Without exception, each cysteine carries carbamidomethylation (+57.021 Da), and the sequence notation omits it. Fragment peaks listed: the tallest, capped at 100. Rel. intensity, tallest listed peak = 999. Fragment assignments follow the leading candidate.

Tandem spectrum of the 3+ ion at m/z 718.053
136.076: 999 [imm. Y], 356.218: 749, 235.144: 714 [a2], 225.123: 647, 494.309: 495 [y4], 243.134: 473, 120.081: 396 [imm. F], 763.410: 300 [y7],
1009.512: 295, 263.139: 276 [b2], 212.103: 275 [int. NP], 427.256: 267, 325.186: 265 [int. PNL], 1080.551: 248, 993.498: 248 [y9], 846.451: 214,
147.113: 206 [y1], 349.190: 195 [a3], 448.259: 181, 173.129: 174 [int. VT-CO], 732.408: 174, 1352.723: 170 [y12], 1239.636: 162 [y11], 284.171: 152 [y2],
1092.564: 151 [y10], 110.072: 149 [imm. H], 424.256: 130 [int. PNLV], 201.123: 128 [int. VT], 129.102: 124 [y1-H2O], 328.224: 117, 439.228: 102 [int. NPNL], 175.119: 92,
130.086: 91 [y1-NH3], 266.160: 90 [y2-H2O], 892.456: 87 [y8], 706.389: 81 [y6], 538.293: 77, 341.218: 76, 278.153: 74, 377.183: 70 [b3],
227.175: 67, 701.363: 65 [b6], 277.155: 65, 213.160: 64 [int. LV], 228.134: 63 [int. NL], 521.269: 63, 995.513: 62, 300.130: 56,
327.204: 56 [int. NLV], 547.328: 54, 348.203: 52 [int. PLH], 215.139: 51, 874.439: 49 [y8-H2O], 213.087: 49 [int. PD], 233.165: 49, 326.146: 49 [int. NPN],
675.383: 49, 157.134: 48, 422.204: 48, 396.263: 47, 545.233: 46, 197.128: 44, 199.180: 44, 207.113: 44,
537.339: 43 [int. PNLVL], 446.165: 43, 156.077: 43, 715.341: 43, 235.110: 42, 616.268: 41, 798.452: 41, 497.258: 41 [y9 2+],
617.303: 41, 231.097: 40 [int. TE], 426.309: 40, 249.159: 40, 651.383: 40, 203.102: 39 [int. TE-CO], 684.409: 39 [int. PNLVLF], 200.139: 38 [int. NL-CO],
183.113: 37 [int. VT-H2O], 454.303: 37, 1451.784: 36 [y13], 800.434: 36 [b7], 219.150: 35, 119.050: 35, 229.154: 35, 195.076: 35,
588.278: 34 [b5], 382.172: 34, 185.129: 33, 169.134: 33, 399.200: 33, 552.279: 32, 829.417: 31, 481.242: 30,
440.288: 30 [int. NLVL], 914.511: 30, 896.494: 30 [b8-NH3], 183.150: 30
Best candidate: YVNPNLVLFVTEGPDPLHK
How sure: 99%
Modifications: none | Monoisotopic mass: 2151.1364 Da | Share of listed intensity explained: 57% | Bond coverage: 14 of 18 | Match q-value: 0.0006 | Measured neutral mass: 2151.137 Da

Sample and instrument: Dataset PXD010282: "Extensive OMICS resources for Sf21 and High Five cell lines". The study covers Spodoptera frugiperda and Trichoplusia ni. Sample conditions: strain: Sf21; material: cells; extract: tryptic peptides, high pH reversed-phase prefractionated; method: MaxQuant Andromeda peak list, HCD FTMS. Protease used: trypsin. These are deconvoluted peaks, so an ion of higher charge, the precursor included, can appear at its 1+ m/z.